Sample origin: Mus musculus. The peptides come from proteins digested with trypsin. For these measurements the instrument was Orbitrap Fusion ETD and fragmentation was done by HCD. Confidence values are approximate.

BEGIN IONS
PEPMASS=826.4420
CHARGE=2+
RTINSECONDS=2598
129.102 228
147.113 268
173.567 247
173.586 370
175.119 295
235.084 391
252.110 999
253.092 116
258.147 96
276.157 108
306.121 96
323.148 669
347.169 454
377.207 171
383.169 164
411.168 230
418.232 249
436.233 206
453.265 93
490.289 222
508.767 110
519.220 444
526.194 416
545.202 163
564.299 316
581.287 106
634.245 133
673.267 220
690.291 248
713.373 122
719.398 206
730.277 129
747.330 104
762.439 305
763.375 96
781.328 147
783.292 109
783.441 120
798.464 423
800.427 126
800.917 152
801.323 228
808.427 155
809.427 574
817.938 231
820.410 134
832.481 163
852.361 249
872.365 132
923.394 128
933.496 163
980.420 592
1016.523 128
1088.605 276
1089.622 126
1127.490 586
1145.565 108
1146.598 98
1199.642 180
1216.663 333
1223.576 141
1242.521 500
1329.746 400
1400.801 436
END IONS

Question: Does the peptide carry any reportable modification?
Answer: None to report.

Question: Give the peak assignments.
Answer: 147.113 -> y1 +K | 276.157 -> y2 +E | 377.207 -> y3 +T | 490.289 -> y4 +L | 719.398 -> y6 +TQ | 832.481 -> y7 +L | 1088.605 -> y9 +QQ | 1216.663 -> y10 +Q | 1329.746 -> y11 +L | 252.110 -> b2 +NH | 323.148 -> b3 +A | 436.233 -> b4 +L | 564.299 -> b5 +Q | 820.410 -> b7 +QQ | 933.496 -> b8 +L | 129.102 -> y1-H2O | 258.147 -> y2-H2O | 1199.642 -> y10-NH3 | 235.084 -> b2-NH3 | 306.121 -> b3-NH3 | 1016.523 -> b9-H2O | 508.767 -> b9-H2O++ | 1145.565 -> b10-NH3 | 817.938 -> parent-NH3++

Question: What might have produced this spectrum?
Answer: {"NHALQQQLTQLTEK": "confident"}

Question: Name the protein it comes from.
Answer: Early endosome antigen 1 (Eea1, Q8BL66), residues 570 to 583.

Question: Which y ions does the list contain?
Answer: y1, y2, y3, y4, y6, y7, y9, y10 and y11.

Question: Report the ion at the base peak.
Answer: What appears at m/z 252.110 is b2, namely the first 2 residues (NH), charge 1+.